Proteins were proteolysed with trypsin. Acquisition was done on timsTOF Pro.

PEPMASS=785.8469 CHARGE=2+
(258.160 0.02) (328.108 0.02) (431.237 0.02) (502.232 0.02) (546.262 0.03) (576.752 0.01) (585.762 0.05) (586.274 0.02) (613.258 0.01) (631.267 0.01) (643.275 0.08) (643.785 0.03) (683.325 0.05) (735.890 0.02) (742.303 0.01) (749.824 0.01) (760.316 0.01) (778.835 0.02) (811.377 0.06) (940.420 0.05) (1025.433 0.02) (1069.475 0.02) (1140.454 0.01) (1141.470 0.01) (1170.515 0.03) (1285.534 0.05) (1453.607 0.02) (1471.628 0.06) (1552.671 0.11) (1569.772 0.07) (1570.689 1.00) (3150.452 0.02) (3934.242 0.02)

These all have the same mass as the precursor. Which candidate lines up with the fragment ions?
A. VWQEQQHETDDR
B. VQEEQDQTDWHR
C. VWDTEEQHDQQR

Answer: C
Count of matched b and y ions: 3 for A, 1 for B and 16 for C.

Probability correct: 99%
Matched peaks: a2 258.160, y3 431.237, b4 502.232, y4 546.262, y9-H2O^2+ 576.752, y9^2+ 585.762, b5-H2O 613.258, b5 631.267, y10^2+ 643.275, y5 683.325, b6-H2O 742.303, b6 760.316, y6 811.377, y7 940.420, b8 1025.433, y8 1069.475, b9 1140.454, y9 1170.515, y10 1285.534, y11-H2O 1453.607, y11 1471.628, prec 1570.689